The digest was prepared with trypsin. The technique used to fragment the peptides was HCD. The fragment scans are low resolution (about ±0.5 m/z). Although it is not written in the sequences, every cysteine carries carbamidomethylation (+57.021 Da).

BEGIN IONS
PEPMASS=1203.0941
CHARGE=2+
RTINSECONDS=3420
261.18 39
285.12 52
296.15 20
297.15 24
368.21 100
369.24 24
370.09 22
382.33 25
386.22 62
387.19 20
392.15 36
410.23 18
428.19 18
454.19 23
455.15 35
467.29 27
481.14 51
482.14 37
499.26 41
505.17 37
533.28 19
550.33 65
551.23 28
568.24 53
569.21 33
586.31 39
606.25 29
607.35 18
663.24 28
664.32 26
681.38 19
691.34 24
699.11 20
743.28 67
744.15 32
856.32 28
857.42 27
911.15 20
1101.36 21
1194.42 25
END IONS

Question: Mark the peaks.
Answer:
- y2, 261.18
- y3, 392.15
- y4, 505.17
- y5, 606.25
- y6, 743.28
- y7, 856.32
- b3, 285.12
- b4, 386.22
- b5, 499.26
- b6, 586.31
- b4-H2O, 368.21
- b6-H2O, 568.24
- b7-H2O, 681.38
- b4 isotope, 387.19
- y6 isotope, 744.15

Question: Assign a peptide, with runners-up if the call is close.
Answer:
- ANVTLSISTSAMEEDIHTLMNK, probability 99%

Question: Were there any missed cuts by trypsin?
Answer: Zero.

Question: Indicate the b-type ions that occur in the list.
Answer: b3, b4, b5 and b6.

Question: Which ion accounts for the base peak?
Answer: Ion: b4-H2O. m/z: 368.21. Corresponds to the first 4 residues (ANVT), charge 1+ after loss of water.

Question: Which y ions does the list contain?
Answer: y2, y3, y4, y5, y6 and y7.